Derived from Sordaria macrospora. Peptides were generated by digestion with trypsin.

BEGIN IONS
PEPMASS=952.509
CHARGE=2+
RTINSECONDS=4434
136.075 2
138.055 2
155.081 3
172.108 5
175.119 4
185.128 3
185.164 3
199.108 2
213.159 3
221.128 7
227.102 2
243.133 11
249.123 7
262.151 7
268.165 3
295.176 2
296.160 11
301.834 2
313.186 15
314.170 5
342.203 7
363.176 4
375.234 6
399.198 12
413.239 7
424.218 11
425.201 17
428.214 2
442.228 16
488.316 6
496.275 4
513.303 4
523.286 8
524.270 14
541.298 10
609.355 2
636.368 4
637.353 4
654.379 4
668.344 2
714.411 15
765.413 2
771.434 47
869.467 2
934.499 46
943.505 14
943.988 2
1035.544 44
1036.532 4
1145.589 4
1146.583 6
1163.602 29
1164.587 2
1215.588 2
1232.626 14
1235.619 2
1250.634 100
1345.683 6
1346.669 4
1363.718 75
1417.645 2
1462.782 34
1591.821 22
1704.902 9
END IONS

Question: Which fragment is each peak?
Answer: 136.08 imm. Y, 155.08 int GP, 172.11 a2, 175.12 y1, 185.13 int AL, 185.16 int VL-CO, 199.11 int PE-CO, 213.16 int VL, 227.10 int PE, 243.13 int LE, 262.15 y2, 295.18 b3-H2O, 296.16 b3-NH3, 313.19 b3, 314.17 int ALE, 342.20 int LEV, 375.23 y3, 413.24 int ALEV, 424.22 b4-H2O, 425.20 b4-NH3, 442.23 b4, 488.32 y4, 513.30 a5, 523.29 b5-H2O, 524.27 b5-NH3, 541.30 b5, 636.37 b6-H2O, 637.35 b6-NH3, 654.38 b6, 714.41 y6, 771.43 y7, 869.47 b8, 934.50 y8, 943.51 prec-H2O^2, 943.99 prec-NH3^2, 1035.54 y9, 1145.59 y10-H2O, 1146.58 y10-NH3, 1163.60 y10, 1232.63 y11-H2O, 1250.63 y11, 1363.72 y12, 1462.78 y13, 1591.82 y14, 1704.90 y15

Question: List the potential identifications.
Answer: QALEVLSQTYGPELLSR, 99%

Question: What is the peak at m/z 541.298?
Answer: m/z 541.298 is identified as b5, representing the first 5 residues (QALEV), charge 1+.